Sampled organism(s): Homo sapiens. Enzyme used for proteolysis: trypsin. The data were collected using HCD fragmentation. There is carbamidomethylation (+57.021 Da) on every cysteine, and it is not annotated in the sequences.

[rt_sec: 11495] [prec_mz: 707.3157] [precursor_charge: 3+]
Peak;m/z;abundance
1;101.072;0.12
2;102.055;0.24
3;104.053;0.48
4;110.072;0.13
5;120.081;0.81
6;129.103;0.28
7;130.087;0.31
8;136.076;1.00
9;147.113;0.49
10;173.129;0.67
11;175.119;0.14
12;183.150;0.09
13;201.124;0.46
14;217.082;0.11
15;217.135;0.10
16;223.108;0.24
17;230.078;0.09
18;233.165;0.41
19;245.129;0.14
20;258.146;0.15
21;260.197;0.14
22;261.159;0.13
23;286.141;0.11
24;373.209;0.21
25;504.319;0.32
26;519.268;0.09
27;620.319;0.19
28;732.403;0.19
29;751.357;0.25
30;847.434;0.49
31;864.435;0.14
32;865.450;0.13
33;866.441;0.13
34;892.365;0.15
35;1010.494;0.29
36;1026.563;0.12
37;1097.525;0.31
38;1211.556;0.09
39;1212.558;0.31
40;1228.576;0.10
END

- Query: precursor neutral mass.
  First m/z − 1.00728, then × 3: 2118.925 Da.

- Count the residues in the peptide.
  It has 18 residues.

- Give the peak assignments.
  y1 (147.113), y2 (260.197), y4 (504.319), y6 (732.403), y7 (847.434), y8 (1010.494), y9 (1097.525), y10 (1228.576), b2 (261.159), b8 (892.365), y1-H2O (129.103), y1-NH3 (130.087), a2 (233.165), PF-CO internal (217.135), ND internal (230.078), PF internal (245.129), LGS internal (258.146), imm(E) (102.055), imm(M) (104.053), imm(F) (120.081), imm(Y) (136.076)

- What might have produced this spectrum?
  FLGSNDEEMSYDNNPFIK, high, 99%

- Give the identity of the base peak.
  m/z 136.076 is assigned as imm(Y), that is, the immonium ion of tyrosine.

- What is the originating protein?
  Collagen alpha-1(XI) chain (COL11A1, P12107), residues 1734 to 1751.